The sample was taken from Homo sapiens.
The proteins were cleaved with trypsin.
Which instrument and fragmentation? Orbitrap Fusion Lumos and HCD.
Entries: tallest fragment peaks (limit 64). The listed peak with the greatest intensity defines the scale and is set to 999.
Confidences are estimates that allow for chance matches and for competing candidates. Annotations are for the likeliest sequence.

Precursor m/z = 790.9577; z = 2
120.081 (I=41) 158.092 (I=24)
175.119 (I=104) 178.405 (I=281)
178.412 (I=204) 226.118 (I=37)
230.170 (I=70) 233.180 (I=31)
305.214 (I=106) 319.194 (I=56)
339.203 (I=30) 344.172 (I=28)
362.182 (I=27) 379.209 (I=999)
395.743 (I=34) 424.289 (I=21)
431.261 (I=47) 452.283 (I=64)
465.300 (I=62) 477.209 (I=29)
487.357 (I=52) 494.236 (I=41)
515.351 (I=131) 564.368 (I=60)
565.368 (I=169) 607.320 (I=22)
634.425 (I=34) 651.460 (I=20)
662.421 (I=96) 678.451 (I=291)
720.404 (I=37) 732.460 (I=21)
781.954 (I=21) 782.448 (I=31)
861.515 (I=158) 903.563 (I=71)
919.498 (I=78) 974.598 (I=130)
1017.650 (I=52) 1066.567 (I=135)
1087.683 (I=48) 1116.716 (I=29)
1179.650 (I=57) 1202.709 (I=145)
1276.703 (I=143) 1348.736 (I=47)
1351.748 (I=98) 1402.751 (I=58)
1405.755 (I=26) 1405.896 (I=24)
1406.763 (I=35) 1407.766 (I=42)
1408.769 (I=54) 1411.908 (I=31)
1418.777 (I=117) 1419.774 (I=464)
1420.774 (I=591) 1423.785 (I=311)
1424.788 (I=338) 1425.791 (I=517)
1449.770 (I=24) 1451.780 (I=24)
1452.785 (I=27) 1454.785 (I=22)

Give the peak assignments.
175.12  y1
379.21  y3
494.24  y4
607.32  y5
720.40  y6
919.50  y8
1066.57  y9
1179.65  y10
515.35  b2
662.42  b3
861.52  b5
974.60  b6
1087.68  b7
1202.71  b8
158.09  y1-NH3
362.18  y3-NH3
477.21  y4-NH3
487.36  a2
634.43  a3
781.95  prec-H2O 2+
782.45  prec-NH3 2+
120.08  immonium F
305.21  intact tag

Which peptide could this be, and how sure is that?
- (+304.21)-PLFQALIDGFR | confident, 99%

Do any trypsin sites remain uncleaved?
There are none.

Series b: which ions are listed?
b2, b3, b5, b6, b7 and b8.